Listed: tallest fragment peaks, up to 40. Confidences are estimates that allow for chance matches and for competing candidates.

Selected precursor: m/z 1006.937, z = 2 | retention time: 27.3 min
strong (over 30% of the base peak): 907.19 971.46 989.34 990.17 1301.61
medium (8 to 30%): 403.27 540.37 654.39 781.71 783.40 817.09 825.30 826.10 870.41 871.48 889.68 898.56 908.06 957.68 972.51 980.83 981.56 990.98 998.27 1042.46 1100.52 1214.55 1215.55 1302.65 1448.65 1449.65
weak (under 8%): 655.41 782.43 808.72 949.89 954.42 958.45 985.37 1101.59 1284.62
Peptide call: VTYSNFSNETSENHNNR - 99%
Mods: none | Chemical formula: C82H121N27O33 | Monoisotopic mass: 2011.8620 Da | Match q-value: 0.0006 | Protein match: Long-chain acyl-CoA synthetase (SAMN02745229_02182, A0A1M5ZE16) | Protein positions: 183-199 | Precursor neutral mass: 2011.859 Da | Order not shown by the fragments: S4-N5, N15-R17
Marked peaks: 403.27 -> y3, 540.37 -> y4, 654.39 -> y5, 783.40 -> y6, 870.41 -> y7, 971.46 -> y8, 1100.52 -> y9, 1214.55 -> y10, 1301.61 -> y11, 1448.65 -> y12, 825.30 -> y14^2, 907.19 -> y15^2, 957.68 -> y16^2, 1042.46 -> b9, 954.42 -> y8-17, 1284.62 -> y11-17, 782.43 -> b7-17, 998.27 -> parent-18^2, 655.41 -> y5 13C, 871.48 -> y7 13C, 972.51 -> y8 13C, 1101.59 -> y9 13C, 1215.55 -> y10 13C, 1302.65 -> y11 13C, 1449.65 -> y12 13C

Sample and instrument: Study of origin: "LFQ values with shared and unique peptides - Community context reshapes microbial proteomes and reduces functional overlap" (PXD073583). The sample: medium: YCFA medium. Protease: trypsin. Tandem mass spectra were obtained by CID. Fragments were measured at unit resolution, so match them within 0.5 m/z.